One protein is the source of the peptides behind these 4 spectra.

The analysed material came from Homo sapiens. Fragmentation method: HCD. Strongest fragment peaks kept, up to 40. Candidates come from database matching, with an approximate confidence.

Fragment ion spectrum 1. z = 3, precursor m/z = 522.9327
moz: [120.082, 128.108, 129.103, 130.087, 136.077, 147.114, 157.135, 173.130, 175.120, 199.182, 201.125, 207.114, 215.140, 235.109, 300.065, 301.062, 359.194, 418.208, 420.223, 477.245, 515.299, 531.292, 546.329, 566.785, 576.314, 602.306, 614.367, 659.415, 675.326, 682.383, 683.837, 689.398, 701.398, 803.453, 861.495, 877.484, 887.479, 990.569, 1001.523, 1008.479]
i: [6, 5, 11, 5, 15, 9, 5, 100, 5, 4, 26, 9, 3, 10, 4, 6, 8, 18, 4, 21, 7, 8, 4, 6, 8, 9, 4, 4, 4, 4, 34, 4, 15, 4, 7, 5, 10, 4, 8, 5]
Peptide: TVYAMNWSVRPDK
Assignment confidence: near certain, 99%
Other possibilities: none in contention
Peak annotations: 129.103 [y_1-H2O], 130.087 [y_1-NH3], 136.077 [imm Y], 147.114 [y_1], 173.130 [a_2], 201.125 [b_2], 207.114 [int. YA-CO], 235.109 [int. YA], 359.194 [y_3], 515.299 [y_4], 566.785 [y_9^2], 602.306 [y_10^2], 614.367 [y_5], 675.326 [y_11-NH3^2], 683.837 [y_11^2], 701.398 [y_6], 887.479 [y_7], 1001.523 [y_8]

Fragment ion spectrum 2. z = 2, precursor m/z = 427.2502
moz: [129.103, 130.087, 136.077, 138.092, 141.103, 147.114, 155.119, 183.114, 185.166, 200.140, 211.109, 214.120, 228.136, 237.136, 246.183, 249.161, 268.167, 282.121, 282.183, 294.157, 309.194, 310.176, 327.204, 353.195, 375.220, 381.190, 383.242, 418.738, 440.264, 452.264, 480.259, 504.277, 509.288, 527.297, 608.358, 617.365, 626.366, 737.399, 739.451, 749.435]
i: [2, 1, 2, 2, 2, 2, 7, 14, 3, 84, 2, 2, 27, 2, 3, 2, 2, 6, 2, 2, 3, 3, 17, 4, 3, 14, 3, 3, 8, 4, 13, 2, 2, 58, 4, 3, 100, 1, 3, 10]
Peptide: NLVSGHVK
Assignment confidence: near certain, 99%
Other possibilities: none in contention
Peak annotations: 129.103 [y_1-H2O], 130.087 [y_1-NH3], 147.114 [y_1], 200.140 [a_2], 211.109 [b_2-NH3], 228.136 [b_2], 237.136 [int. HV], 246.183 [y_2], 282.121 [int. SGH], 294.157 [int. GHV], 309.194 [b_3-H2O], 310.176 [b_3-NH3], 327.204 [b_3], 381.190 [int. VSGH], 383.242 [y_3], 418.738 [p-NH3^2], 440.264 [y_4], 509.288 [y_5-H2O], 527.297 [y_5], 608.358 [y_6-H2O], 626.366 [y_6], 739.451 [y_7]

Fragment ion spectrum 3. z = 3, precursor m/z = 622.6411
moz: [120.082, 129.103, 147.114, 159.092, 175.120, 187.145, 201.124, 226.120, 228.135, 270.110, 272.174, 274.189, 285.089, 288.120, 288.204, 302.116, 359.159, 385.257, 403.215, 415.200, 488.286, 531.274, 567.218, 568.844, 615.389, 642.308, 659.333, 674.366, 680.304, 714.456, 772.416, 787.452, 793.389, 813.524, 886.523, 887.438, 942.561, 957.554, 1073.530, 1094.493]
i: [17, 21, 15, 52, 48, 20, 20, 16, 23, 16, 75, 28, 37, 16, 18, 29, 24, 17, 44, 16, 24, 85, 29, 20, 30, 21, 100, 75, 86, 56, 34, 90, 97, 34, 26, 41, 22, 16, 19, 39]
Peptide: DDHQALIWDIQQMPR
Assignment confidence: near certain, 99%
Other possibilities: none in contention
Peak annotations: 159.092 [imm W], 175.120 [y_1], 272.174 [y_2], 302.116 [int. WD], 403.215 [y_3], 415.200 [int. IWD], 531.274 [y_4], 567.218 [b_5], 642.308 [y_5-NH3], 659.333 [y_5], 680.304 [b_6], 772.416 [y_6], 793.389 [b_7], 887.438 [y_7], 1073.530 [y_8], 1094.493 [b_9]

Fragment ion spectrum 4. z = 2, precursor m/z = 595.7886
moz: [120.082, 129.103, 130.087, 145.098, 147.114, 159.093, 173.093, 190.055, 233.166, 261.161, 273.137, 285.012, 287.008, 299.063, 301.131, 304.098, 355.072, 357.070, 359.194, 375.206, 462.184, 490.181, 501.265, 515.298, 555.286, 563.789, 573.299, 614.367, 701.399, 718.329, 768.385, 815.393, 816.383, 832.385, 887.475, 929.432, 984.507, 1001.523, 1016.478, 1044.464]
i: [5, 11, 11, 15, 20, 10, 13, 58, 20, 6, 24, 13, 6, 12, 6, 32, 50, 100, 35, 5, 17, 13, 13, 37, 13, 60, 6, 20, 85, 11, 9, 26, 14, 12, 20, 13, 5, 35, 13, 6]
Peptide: (+42.01)-M(+15.99)NWSVRPDK
Assignment confidence: near certain, 99%
Other possibilities: none in contention
Peak annotations: 129.103 [y_1-H2O], 130.087 [y_1-NH3], 147.114 [y_1], 159.093 [imm W], 190.055 [b_1], 273.137 [int. NW-CO], 301.131 [int. NW], 304.098 [b_2], 359.194 [y_3], 462.184 [a_3], 490.181 [b_3], 501.265 [y_8^2], 515.298 [y_4], 563.789 [p-CH4SO^2], 614.367 [y_5], 701.399 [y_6], 768.385 [b_6-CH4SO], 832.385 [b_6], 887.475 [y_7], 929.432 [b_7], 984.507 [y_8-NH3], 1001.523 [y_8], 1044.464 [b_8]

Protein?
DDB1- and CUL4-associated factor 7 (DCAF7, P61962).

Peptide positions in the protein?
TVYAMNWSVRPDK (18-30), MNWSVRPDK (22-30), NLVSGHVK (160-167), DDHQALIWDIQQMPR (287-301).

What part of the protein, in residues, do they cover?
Sequence coverage is 11% (36 of 342 residues).